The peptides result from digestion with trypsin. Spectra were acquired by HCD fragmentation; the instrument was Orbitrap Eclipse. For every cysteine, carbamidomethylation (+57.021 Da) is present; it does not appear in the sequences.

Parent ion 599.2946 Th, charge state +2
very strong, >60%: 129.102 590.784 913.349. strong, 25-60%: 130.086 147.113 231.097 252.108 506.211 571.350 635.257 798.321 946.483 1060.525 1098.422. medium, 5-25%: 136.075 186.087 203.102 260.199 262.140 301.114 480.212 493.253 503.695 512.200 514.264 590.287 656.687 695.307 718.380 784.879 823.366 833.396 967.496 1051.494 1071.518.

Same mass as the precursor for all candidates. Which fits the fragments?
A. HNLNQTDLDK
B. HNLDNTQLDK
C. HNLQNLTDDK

B: HNLDNTQLDK.

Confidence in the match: 99%
Assignments:
y1-H2O 129.102
y1-NH3 130.086
y1 147.113
b2 252.108
y2 262.140
b4 480.212
prec-H2O^2+ 590.287
prec-NH3^2+ 590.784
b6 695.307
y6 718.380
b7 823.366
y7 833.396
y8 946.483
b9 1051.494
y9 1060.525